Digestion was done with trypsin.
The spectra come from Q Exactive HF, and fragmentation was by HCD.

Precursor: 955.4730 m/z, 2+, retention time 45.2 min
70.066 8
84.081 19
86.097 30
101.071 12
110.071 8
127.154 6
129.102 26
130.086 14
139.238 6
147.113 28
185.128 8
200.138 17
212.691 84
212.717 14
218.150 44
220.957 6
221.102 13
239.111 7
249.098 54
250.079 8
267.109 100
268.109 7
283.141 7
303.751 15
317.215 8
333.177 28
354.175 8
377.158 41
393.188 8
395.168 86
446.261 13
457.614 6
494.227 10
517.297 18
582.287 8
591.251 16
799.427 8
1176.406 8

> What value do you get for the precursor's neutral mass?
1908.931 Da; that is (m/z − 1.00728) times 2.

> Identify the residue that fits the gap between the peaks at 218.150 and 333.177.
The separation is 115.027, consistent with aspartate (D) at residue mass 115.027.

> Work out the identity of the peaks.
  147.113 y1 +K
  218.150 y2 +A
  333.177 y3 +D
  446.261 y4 +L
  517.297 y5 +A
  799.427 y8 +PNA
  267.109 b2 +EH
  395.168 b3 +Q
  129.102 y1-H2O
  130.086 y1-NH3
  200.138 y2-H2O
  249.098 b2-H2O
  377.158 b3-H2O
  591.251 b5-H2O
  239.111 a2
  185.128 internal AL
  283.141 internal PNA
  354.175 internal PNAA
  582.287 internal PNAALD
  70.066 immonium P
  84.081 immonium K-NH3
  86.097 immonium L/I
  101.071 immonium Q
  110.071 immonium H

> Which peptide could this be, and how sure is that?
{"EHQVDLNQFPNAALDAK": "firm"}